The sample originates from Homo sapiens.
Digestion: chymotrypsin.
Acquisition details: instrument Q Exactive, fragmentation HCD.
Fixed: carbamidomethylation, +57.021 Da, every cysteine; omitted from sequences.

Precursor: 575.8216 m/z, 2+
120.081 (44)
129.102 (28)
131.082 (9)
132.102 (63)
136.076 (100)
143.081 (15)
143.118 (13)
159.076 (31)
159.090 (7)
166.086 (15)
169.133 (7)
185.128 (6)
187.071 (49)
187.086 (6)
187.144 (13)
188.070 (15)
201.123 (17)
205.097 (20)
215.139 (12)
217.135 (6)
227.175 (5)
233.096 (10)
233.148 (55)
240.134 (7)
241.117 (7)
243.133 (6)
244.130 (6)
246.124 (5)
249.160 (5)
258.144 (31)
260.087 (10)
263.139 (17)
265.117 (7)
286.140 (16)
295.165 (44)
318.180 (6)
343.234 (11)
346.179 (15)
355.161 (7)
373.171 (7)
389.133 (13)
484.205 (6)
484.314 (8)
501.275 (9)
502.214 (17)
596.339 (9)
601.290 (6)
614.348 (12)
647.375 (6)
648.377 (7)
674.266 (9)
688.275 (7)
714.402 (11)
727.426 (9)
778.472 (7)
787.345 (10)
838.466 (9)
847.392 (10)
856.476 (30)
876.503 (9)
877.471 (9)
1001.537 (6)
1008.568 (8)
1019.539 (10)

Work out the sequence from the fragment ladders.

At charge 2+, a precursor m/z of 575.8216 gives a neutral mass of 1149.629 Da.

y series, reading in from the C-terminus, initial value water plus a proton (19.018):
y1 132.102: +113.084 = L/I
y2 295.165: +163.063 = Y
y? 778.472: +483.307 = a gap of unknown composition
y? 1008.568: +230.096 = perhaps E + T, or M + V (order unknown)
Last y ion to MH+: 142.07 = a mass that would fit A + A

We read the b series from the N-terminus, starting from a proton (1.007):
b2 143.081: +142.074 = a mass that would fit A + A
b3 244.130: +101.049 = T
b4 373.171: +129.041 = E
b5 501.275: +128.104 = K
b6 614.348: +113.073 = L/I
b7 727.426: +113.078 = L/I
b8 856.476: +129.050 = E
b9 1019.539: +163.063 = Y
From the last b ion to the whole peptide (MH+ - H2O): 113.09 = L/I

Sequence with mass gaps: (142.074 Da)TEKLLEYL. Any L could be I.

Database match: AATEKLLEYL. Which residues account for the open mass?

Gap 142.074 -> AA (142.074)
Peptide mass: 1149.628 Da (calculated).

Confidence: 0.99
Peak identities:
* 132.102 = y1 +L
* 295.165 = y2 +Y
* 778.472 = y6
* 1008.568 = y8 +TE
* 143.081 = b2 +AA
* 244.130 = b3 +T
* 373.171 = b4 +E
* 501.275 = b5 +K
* 614.348 = b6 +L
* 727.426 = b7 +L
* 856.476 = b8 +E
* 1019.539 = b9 +Y
* 355.161 = b4-H2O
* 596.339 = b6-H2O
* 838.466 = b8-H2O
* 1001.537 = b9-H2O
* 484.314 = internal-EKLL
* 136.076 = immonium Y